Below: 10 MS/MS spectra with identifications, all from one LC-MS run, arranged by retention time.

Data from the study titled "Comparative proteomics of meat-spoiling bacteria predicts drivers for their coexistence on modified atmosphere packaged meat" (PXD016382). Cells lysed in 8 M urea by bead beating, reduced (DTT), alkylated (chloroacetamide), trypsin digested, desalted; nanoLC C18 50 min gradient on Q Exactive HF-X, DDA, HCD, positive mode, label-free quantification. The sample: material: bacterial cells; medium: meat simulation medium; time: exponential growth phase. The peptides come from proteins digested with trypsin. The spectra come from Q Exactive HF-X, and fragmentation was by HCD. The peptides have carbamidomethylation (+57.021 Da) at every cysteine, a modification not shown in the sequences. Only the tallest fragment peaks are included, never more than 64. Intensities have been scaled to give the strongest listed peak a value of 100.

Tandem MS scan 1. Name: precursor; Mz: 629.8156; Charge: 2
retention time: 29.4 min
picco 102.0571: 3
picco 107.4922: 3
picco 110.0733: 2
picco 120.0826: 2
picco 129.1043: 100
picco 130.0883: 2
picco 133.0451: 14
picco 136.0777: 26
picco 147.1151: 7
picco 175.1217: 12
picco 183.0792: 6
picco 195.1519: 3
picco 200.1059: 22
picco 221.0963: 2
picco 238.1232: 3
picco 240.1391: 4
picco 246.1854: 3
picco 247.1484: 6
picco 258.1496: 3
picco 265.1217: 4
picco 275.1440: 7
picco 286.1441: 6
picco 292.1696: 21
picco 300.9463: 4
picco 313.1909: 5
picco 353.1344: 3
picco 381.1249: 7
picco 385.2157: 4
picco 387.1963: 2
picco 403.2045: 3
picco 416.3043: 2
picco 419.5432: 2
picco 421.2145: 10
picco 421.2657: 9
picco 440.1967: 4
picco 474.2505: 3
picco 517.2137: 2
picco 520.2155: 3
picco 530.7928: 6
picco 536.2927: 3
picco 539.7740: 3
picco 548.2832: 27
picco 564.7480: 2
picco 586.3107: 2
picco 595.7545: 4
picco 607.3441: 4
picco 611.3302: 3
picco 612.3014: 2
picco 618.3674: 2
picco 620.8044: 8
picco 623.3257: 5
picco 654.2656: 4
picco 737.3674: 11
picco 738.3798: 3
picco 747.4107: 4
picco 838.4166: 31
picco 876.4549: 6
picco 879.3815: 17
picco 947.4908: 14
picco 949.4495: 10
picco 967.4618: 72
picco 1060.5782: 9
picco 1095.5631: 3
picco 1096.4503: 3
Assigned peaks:
- 175.12: y1 +R
- 421.27: y3 +FV
- 536.29: y4 +D
- 623.33: y5 +S
- 737.37: y6 +N
- 838.42: y7 +T
- 967.46: y8 +E
- 1095.56: y9 +K
- 548.28: y9(2+)
- 292.17: b2 +YK
- 421.21: b3 +E
- 949.45: y8-H2O
- 539.77: y9-NH3(2+)
- 275.14: b2-NH3
- 403.20: b3-H2O
- 620.80: parent-H2O(2+)
- 240.14: int KE-H2O
- 247.15: int FV
- 258.15: int KE
- 102.06: immonium E
- 120.08: immonium F
- 136.08: immonium Y
Peptide candidates:
  YKETNSDFVR 0.99
Mods: none
Bond coverage: 8 of 9
Taxon: Brochothrix thermosphacta
Observed mass: 1257.617 Da
Stretches of unproven order: F8-V9

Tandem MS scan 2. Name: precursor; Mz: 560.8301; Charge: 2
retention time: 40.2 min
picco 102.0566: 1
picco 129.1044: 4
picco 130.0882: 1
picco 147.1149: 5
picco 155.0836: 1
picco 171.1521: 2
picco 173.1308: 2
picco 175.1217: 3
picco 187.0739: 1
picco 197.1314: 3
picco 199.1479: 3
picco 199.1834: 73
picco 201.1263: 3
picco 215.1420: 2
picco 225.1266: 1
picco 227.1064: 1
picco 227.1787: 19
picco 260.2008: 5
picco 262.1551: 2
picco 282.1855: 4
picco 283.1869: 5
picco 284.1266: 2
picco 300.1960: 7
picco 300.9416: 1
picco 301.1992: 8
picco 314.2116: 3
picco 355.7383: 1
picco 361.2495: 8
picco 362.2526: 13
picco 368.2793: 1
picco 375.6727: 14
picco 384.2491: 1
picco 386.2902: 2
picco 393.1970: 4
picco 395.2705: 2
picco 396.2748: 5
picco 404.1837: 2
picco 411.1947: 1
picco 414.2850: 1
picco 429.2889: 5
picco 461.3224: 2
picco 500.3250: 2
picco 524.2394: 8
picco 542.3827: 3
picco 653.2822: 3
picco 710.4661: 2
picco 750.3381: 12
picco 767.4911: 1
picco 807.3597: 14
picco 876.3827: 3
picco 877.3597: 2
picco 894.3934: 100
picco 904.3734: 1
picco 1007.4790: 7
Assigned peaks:
- 147.11: y1 +K
- 429.29: y4 +PGK
- 500.33: y5 +A
- 710.47: y7 +PL
- 355.74: y7(2+)
- 767.49: y8 +G
- 384.25: y8(2+)
- 225.13: b2 +[Gln->pyro-Glu]-QI
- 411.19: b4 +EG
- 129.10: y1-H2O
- 130.09: y1-NH3
- 197.13: a2
- 102.06: immonium E
Peptide candidates:
  [Gln->pyro-Glu]-QIEGPLAPGKK 0.90
Mods: cyclisation to pyroglutamate on the N-terminus
Bond coverage: 6 of 10
Taxon: Brochothrix thermosphacta
Observed mass: 1119.646 Da
Stretches of unproven order: Q1-I2, P5-L6, P8-K10
Probable co-eluting peptide: IISGPEMMSR, 2+, precursor 560.79. Ions: y1 175.12, b2 227.18, y2 262.16, b3 314.21, y3 393.20, y4 524.24, y5 653.28, y6 750.34, y7 807.36, y8 894.39, y9 1007.48

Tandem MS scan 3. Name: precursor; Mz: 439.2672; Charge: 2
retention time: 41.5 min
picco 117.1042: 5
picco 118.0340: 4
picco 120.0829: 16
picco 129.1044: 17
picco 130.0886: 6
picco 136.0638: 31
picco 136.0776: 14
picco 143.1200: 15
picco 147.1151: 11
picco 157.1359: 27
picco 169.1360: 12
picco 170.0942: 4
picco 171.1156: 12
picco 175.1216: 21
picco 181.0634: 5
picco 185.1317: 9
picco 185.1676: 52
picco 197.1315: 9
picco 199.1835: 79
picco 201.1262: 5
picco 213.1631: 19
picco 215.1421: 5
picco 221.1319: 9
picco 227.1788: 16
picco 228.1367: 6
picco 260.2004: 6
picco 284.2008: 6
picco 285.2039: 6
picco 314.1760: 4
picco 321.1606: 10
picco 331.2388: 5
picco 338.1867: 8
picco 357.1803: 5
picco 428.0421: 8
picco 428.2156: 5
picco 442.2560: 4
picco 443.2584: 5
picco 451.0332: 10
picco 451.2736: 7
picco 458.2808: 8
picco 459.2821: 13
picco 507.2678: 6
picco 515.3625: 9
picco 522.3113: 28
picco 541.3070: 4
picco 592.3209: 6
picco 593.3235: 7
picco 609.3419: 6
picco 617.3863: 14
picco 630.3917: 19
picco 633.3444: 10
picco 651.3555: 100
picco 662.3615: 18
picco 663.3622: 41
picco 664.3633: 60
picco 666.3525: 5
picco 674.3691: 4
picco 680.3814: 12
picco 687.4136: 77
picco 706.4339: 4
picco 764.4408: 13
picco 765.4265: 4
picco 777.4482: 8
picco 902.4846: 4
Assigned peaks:
- 175.12: y1 +R
- 338.19: y2 +Y
- 451.27: y3 +I
- 522.31: y4 +A
- 651.36: y5 +E
- 764.44: y6 +I
- 227.18: b2 +LI
- 321.16: y2-NH3
- 633.34: y5-H2O
- 199.18: a2
- 314.18: int IEA
- 136.08: immonium Y
Peptide candidates:
  LIEAIYR 0.99
Mods: none
Bond coverage: 6 of 6
Observed mass: 876.520 Da
Stretches of unproven order: none

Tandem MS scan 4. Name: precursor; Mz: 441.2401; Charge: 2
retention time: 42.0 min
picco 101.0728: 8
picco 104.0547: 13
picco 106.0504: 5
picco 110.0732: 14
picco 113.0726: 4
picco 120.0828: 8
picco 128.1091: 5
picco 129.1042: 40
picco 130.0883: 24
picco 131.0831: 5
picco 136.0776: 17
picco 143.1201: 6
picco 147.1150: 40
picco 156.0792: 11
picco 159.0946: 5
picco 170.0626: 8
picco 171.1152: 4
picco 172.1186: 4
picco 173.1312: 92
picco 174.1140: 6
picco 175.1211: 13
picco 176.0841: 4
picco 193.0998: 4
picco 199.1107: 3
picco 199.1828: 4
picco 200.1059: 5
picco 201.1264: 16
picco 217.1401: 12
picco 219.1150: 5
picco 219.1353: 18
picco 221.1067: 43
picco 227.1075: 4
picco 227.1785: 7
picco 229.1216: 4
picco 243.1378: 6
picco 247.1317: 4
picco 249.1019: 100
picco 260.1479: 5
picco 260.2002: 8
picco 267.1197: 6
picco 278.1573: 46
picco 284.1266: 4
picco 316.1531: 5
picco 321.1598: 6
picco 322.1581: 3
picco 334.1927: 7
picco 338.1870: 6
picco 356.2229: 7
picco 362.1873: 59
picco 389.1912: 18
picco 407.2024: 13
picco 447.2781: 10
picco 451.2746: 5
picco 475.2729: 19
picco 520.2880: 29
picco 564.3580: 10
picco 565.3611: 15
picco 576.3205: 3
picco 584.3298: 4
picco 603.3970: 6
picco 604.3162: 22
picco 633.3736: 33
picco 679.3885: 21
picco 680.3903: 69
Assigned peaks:
- 147.12: y1 +K
- 278.16: y2 +M
- 407.20: y3 +E
- 520.29: y4 +L
- 633.37: y5 +L
- 249.10: b2 +[Gln->pyro-Glu]-QH
- 362.19: b3 +L
- 475.27: b4 +L
- 604.32: b5 +E
- 129.10: y1-H2O
- 130.09: y1-NH3
- 260.15: y2-H2O
- 389.19: y3-H2O
- 221.11: a2
- 334.19: a3
- 447.28: a4
- 576.32: a5
- 199.18: int LL-CO
- 227.18: int LL
- 243.14: int LE
- 356.22: int LLE
- 101.07: immonium Q
- 104.05: immonium M
- 110.07: immonium H
Peptide candidates:
  [Gln->pyro-Glu]-QHLLEMK 0.90
Mods: cyclisation to pyroglutamate on the N-terminus
Bond coverage: 5 of 6
Taxon: Brochothrix thermosphacta
Observed mass: 880.466 Da
Stretches of unproven order: Q1-H2
Probable co-eluting peptide: TVDLIYR, 2+, precursor 440.26. Ions: y1 175.12, b2 201.13, b3 316.15, y2 338.19, y3 451.27, y4 564.36, y5 679.39

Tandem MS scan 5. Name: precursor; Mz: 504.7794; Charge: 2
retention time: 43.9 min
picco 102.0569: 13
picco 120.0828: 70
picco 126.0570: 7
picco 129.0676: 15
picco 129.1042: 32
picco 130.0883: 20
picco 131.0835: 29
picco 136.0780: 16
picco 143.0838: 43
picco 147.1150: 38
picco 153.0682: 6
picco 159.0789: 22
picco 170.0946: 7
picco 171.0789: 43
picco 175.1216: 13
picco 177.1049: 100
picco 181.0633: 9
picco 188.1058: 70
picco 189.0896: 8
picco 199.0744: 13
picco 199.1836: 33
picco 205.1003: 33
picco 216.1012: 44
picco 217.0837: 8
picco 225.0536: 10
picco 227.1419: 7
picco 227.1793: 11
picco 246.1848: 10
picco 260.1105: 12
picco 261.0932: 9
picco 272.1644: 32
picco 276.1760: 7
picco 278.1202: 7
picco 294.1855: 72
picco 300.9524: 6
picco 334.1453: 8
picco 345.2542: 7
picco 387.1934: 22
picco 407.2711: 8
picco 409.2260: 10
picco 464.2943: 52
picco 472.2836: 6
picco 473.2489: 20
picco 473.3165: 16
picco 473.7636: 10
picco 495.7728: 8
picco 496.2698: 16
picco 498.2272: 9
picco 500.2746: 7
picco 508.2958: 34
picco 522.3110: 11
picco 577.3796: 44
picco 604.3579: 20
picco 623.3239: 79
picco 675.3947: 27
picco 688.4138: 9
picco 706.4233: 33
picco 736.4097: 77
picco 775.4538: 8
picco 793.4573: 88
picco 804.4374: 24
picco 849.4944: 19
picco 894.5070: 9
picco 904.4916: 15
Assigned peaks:
- 147.12: y1 +K
- 294.19: y2 +F
- 407.27: y3 +I
- 464.29: y4 +G
- 577.38: y5 +I
- 706.42: y6 +E
- 793.46: y7 +S
- 894.51: y8 +T
- 216.10: b2 +NT
- 129.10: y1-H2O
- 130.09: y1-NH3
- 276.18: y2-H2O
- 688.41: y6-H2O
- 775.45: y7-H2O
- 199.07: b2-NH3
- 188.11: a2
- 495.77: parent-H2O(2+)
- 496.27: parent-NH3(2+)
- 387.19: int SEIG
- 102.06: immonium E
- 120.08: immonium F
Peptide candidates:
  NTSEIGIFK 0.99
Mods: none
Bond coverage: 8 of 8
Observed mass: 1007.544 Da
Stretches of unproven order: none
Probable co-eluting peptide: SAIIDVYAR, 2+, precursor 504.29. Ions: b2 159.08, y1 175.12, b3 272.16, y3 409.23, y4 508.30, y5 623.32, y6 736.41, y7 849.49

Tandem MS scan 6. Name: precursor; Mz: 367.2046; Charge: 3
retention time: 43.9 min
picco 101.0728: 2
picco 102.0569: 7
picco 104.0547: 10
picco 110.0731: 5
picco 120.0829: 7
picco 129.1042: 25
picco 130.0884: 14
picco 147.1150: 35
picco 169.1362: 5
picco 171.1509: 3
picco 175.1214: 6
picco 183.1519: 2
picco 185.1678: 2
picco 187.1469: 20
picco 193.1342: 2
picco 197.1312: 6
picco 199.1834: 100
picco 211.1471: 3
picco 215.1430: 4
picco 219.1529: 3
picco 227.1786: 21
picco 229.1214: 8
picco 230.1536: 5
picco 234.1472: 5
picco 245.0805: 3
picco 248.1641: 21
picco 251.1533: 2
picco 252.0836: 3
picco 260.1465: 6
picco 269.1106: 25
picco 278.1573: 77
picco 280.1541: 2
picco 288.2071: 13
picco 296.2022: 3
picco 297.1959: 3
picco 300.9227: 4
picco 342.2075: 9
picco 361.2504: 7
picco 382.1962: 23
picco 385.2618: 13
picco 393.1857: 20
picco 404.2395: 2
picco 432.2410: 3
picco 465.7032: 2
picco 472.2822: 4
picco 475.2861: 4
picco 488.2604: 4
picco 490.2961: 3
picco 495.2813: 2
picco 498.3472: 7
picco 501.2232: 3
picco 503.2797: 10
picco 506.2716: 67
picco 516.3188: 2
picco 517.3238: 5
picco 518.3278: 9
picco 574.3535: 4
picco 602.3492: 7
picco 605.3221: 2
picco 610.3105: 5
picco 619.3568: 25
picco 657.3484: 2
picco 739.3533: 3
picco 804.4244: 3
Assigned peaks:
- 147.12: y1 +K
- 248.16: y2 +T
- 361.25: y3 +I
- 490.30: y4 +E
- 605.32: y5 +D
- 269.11: b2 +MH
- 382.20: b3 +I
- 495.28: b4 +L
- 610.31: b5 +D
- 739.35: b6 +E
- 129.10: y1-H2O
- 130.09: y1-NH3
- 230.15: y2-H2O
- 472.28: y4-H2O
- 342.21: int ILD
- 102.06: immonium E
- 104.05: immonium M
- 110.07: immonium H
Peptide candidates:
  MHILDEITK 0.99
Mods: none
Bond coverage: 7 of 8
Taxon: Brochothrix thermosphacta
Observed mass: 1098.592 Da
Stretches of unproven order: M1-H2

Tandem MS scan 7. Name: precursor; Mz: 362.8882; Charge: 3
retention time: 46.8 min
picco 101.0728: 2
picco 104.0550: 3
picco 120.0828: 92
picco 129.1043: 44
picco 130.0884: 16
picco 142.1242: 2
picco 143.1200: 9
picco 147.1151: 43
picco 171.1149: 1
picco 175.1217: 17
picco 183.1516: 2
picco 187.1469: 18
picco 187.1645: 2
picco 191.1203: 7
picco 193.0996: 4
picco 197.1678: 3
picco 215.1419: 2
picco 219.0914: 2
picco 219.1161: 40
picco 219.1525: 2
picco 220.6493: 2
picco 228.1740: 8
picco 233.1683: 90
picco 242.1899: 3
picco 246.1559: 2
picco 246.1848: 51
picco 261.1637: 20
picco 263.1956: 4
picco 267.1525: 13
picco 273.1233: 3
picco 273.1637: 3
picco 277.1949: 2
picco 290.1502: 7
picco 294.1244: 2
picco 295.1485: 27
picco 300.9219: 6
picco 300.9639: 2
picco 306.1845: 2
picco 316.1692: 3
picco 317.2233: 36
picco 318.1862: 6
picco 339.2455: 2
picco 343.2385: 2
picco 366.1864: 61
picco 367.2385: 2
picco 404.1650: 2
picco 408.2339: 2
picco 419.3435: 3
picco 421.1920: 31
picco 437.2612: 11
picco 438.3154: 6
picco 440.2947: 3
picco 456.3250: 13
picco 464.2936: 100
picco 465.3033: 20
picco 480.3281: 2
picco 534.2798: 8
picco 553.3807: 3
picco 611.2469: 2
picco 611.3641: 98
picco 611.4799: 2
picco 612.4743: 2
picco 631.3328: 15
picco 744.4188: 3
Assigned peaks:
- 175.12: y1 +R
- 290.15: y2 +D
- 421.19: y3 +M
- 534.28: y4 +L
- 631.33: y5 +P
- 316.17: y5(2+)
- 744.42: y6 +L
- 215.14: b2 +TI
- 343.24: b3 +K
- 456.33: b4 +L
- 553.38: b5 +P
- 277.19: b5(2+)
- 273.12: y2-NH3
- 404.17: y3-NH3
- 438.32: b4-H2O
- 187.15: a2
- 104.06: immonium M
Peptide candidates:
  TIKLPLMDR 0.90
Mods: none
Bond coverage: 7 of 8
Taxon: Brochothrix thermosphacta
Observed mass: 1085.643 Da
Stretches of unproven order: T1-I2

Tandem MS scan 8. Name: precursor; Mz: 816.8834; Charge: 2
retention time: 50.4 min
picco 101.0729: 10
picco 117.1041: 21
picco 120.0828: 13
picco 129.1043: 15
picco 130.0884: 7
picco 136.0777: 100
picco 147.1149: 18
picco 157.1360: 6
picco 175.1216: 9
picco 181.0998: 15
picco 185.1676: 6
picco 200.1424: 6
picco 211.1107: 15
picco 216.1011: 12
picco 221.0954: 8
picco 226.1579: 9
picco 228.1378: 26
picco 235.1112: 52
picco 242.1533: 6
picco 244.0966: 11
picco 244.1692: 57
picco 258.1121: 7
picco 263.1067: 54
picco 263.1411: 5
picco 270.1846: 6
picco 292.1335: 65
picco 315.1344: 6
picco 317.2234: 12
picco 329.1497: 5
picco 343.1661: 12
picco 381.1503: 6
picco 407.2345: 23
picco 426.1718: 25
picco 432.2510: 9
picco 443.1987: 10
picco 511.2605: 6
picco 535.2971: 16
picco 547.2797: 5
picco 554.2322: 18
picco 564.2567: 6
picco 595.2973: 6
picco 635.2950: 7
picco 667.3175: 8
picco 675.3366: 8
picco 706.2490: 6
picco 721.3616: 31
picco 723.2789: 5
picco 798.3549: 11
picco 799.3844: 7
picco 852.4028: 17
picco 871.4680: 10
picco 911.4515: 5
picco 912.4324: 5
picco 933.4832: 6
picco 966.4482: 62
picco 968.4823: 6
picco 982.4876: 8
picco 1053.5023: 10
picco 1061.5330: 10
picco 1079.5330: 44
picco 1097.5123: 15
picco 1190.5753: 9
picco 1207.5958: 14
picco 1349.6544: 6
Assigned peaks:
- 147.11: y1 +K
- 244.17: y2 +P
- 407.23: y3 +Y
- 535.30: y5 +GA
- 721.36: y7 +GE
- 852.40: y8 +M
- 966.45: y9 +N
- 1079.53: y10 +I
- 1207.60: y11 +Q
- 263.11: b2 +DF
- 426.17: b3 +Y
- 554.23: b4 +Q
- 667.32: b5 +I
- 129.10: y1-H2O
- 130.09: y1-NH3
- 226.16: y2-H2O
- 1061.53: y10-H2O
- 1190.58: y11-NH3
- 595.30: y11-H2O(2+)
- 235.11: a2
- 200.14: int IN-CO
- 228.14: int IN
- 242.15: int QI
- 244.10: int GEG
- 258.11: int EGA
- 292.13: int YQ
- 315.13: int GEGA
- 101.07: immonium Q
- 120.08: immonium F
- 136.08: immonium Y
Peptide candidates:
  DFYQINMGEGAYPK 0.99
Mods: none
Bond coverage: 10 of 13
Observed mass: 1631.752 Da
Stretches of unproven order: D1-F2, G8-E9, G10-A11

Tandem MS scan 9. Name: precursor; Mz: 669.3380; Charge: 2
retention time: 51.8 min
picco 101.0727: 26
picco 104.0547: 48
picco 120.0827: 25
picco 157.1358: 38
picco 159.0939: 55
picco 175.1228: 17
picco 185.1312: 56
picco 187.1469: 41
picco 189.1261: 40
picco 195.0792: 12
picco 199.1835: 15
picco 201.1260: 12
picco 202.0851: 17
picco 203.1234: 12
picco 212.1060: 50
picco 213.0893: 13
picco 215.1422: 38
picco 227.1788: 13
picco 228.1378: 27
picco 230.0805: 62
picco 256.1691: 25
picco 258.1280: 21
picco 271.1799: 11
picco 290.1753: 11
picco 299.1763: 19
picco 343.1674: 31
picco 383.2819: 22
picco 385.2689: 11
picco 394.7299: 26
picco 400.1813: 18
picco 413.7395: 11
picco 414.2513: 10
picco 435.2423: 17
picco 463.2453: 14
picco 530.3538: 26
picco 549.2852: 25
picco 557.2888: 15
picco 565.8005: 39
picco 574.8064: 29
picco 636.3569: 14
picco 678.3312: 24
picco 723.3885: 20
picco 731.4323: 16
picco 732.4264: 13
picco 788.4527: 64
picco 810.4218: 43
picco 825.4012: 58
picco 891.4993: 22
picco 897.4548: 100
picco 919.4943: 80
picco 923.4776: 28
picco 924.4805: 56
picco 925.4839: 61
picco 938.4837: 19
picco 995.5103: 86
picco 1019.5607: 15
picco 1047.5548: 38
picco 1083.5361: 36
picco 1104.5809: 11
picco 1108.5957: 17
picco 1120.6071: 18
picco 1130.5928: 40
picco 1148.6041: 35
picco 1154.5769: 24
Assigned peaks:
- 175.12: y1 +R
- 435.24: y3 +PY
- 549.29: y4 +N
- 678.33: y5 +E
- 825.40: y6 +F
- 938.48: y7 +L
- 995.51: y8 +G
- 1108.60: y9 +L
- 230.08: b2 +ND
- 343.17: b3 +L
- 202.09: a2
- 120.08: immonium F
Peptide candidates:
  NDLGLFENPYR 0.99
Mods: none
Bond coverage: 8 of 10
Observed mass: 1336.661 Da
Stretches of unproven order: N1-D2, P9-Y10

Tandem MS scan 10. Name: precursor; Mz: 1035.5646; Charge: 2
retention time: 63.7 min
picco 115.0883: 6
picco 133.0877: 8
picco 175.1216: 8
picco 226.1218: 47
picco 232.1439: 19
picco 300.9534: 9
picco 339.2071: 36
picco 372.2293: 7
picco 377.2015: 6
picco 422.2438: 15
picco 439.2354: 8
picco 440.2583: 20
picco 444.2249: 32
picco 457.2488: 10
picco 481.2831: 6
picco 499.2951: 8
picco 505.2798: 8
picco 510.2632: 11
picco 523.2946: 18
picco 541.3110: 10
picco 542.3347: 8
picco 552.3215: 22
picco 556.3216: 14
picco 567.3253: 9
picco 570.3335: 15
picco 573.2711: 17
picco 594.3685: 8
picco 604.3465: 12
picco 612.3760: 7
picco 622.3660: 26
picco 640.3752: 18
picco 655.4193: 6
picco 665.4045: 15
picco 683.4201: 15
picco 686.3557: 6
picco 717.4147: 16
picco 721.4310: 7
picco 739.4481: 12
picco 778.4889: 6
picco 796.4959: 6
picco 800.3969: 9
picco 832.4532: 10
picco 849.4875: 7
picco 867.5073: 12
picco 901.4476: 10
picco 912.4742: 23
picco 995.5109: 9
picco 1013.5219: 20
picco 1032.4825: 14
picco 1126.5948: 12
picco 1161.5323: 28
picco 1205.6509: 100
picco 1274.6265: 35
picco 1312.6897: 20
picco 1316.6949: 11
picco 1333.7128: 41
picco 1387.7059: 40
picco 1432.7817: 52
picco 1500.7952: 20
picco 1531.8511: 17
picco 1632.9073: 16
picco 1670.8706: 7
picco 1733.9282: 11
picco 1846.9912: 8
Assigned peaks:
- 175.12: y1 +R
- 232.14: y2 +G
- 444.22: y4 +PD
- 573.27: y5 +E
- 686.36: y6 +I
- 800.40: y7 +N
- 901.45: y8 +T
- 1032.48: y9 +M
- 1161.53: y10 +E
- 1274.63: y11 +I
- 1387.71: y12 +I
- 1500.80: y13 +I
- 457.25: b6
- 570.33: b7 +L
- 683.42: b8 +I
- 796.50: b9 +I
- 439.24: b6-H2O
- 552.32: b7-H2O
- 665.40: b8-H2O
- 778.49: b9-H2O
- 542.33: a7
- 655.42: a8
Peptide candidates:
  AIGGTGLIIIEMTNIEPDGR 0.99
Mods: none
Bond coverage: 13 of 19
Taxon: Brochothrix thermosphacta
Observed mass: 2069.115 Da
Stretches of unproven order: A1-G6, P17-D18